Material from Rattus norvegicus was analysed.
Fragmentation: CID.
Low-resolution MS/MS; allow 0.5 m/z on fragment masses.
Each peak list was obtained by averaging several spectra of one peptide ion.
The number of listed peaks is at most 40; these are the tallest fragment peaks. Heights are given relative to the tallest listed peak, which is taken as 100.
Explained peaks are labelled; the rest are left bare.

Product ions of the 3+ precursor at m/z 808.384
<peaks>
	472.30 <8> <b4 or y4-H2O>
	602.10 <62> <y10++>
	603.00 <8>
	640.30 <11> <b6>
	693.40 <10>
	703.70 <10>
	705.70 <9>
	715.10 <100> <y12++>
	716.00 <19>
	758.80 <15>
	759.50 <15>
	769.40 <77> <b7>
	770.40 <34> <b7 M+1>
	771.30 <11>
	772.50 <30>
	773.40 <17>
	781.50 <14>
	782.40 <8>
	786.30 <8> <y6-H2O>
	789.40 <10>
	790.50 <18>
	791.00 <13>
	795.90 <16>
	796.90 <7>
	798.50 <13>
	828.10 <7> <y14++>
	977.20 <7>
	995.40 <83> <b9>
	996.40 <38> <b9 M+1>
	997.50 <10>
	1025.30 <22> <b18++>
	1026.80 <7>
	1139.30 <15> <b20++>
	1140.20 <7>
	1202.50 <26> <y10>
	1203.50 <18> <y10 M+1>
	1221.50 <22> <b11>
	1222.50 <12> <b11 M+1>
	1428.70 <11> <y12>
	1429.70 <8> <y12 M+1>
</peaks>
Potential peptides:
* RGEEPAEPEPEPTEAWKDLDK | 0.90
Bond coverage: 6 of 20